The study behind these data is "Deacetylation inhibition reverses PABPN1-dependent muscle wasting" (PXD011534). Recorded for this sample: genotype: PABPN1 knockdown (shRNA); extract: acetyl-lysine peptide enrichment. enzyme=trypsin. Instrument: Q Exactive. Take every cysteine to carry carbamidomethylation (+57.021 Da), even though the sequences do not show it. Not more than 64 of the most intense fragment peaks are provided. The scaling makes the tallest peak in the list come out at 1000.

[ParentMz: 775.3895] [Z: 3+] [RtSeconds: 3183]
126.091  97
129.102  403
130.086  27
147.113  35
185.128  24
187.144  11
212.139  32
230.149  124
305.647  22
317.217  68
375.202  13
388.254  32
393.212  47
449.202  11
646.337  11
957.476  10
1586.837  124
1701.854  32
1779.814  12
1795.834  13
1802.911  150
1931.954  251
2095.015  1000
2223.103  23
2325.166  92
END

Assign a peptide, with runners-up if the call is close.
TKYETDAIQRTEELEEAK[Acetyl]K, probability 0.99

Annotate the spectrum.
y17 2095.015
y1-H2O 129.102
y16 1931.954
y15 1802.911
b2 230.149
y13 1586.837
imm K(ac)-NH3 126.091
y2 317.217
b3 393.212
y1 147.113
y3 388.254
y14 1701.854
b2-H2O 212.139
y1-NH3 130.086
int AI 185.128
y18 2223.103
b3-H2O 375.202
y5 646.337
y16-H2O 2+ 957.476

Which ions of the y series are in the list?
y1, y2, y3, y5, y13, y14, y15, y16, y17 and y18.

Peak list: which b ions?
b2 and b3.